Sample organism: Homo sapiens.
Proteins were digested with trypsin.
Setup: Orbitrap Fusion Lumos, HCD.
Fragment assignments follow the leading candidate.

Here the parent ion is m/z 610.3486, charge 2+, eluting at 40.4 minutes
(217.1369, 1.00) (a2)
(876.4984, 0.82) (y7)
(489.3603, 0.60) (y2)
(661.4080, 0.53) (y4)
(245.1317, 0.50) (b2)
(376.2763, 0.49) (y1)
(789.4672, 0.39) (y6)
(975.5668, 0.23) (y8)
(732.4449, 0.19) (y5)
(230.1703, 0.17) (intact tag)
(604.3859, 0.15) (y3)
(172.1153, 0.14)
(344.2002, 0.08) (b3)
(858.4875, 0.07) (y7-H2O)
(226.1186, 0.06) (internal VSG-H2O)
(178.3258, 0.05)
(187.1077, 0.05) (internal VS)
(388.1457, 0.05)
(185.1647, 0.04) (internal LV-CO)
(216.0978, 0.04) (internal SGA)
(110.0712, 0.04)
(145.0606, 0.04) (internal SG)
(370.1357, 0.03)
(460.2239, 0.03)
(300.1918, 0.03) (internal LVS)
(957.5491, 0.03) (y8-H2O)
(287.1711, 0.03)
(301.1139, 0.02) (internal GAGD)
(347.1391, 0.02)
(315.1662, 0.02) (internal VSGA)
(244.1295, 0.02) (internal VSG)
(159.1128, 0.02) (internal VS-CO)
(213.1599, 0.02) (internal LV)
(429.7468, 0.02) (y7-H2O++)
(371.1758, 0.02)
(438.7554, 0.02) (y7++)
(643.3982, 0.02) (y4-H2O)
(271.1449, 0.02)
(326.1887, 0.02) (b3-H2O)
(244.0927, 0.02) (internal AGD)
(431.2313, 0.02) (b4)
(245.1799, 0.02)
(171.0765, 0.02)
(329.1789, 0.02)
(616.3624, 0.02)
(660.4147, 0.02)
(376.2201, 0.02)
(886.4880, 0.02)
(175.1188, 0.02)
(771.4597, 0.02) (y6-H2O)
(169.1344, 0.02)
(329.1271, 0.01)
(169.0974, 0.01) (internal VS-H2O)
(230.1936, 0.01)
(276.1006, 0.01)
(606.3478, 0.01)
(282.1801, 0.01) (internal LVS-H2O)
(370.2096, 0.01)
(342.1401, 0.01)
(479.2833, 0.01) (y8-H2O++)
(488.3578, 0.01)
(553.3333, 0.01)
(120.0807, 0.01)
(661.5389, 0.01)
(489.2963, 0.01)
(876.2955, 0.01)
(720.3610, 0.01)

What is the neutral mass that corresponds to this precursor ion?
1218.683 Da = 2 × (m/z − 1.00728).

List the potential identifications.
MLVSGAGDIK[TMT6plex] (near certain, 99%)

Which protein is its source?
T-complex protein 1 subunit zeta (CCT6A, P40227), residues 46 to 55 (shared; other genes: 1).

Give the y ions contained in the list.
y1, y2, y3, y4, y5, y6, y7 and y8.

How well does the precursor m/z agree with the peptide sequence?
We calculate m/z 610.3495, so the error is -1.5 ppm.

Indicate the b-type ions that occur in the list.
b2, b3 and b4.